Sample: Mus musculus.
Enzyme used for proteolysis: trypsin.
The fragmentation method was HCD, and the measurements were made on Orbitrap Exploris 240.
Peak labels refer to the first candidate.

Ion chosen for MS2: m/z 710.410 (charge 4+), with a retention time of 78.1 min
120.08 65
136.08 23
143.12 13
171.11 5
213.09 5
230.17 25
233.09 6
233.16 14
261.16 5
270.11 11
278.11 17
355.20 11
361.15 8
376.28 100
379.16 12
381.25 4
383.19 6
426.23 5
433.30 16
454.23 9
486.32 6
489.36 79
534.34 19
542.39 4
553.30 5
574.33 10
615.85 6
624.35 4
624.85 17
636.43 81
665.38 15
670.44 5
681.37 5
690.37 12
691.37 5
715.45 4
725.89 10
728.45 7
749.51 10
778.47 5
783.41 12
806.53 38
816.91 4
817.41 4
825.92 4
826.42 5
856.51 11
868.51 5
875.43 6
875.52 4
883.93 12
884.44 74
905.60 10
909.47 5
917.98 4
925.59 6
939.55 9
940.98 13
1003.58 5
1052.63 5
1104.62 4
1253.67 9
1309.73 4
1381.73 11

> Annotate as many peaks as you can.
{"y(1)+ +K(tmt)": 376.28, "y(2)+ +L": 489.36, "y(3)+ +F": 636.43, "y(4)+ +I": 749.51, "y(5)+ +G": 806.53, "y(6)+ +V": 905.60, "b(2)+ +YN": 278.11, "b(3)+ +T": 379.16, "b(9)+": 1253.67, "b(10)+ +Q": 1381.73, "b(10)++": 691.37, "b(13)++ +PDG": 825.92, "b(15)++ +IA": 917.98, "b(3)-H2O+": 361.15, "b(13)-H2O++": 816.91, "b(13)-NH3++": 817.41, "b(15)-NH3++": 909.47, "int. GI-CO": 143.12, "int. GI": 171.11, "int. PD": 213.09, "int. IF-CO": 233.16, "int. IF": 261.16, "int. PDG": 270.11, "int. PDGI": 383.19, "int. PDGIA": 454.23, "int. K(tmt)Q": 486.32, "int. ALK(tmt)": 542.39, "int. PDGIAV": 553.30, "int. ALK(tmt)Q": 670.44, "F immonium": 120.08, "Y immonium": 136.08, "intact tag": 230.17, "b(13)++ isotope": 826.42}

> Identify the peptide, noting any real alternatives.
YNTFGEALK(tmt)QPDGIAVVGIFLK(tmt)
Chance of being right: 99%

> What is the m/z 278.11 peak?
That peak, m/z 278.11, is b(2)+: the first 2 residues (YN), charge 1+.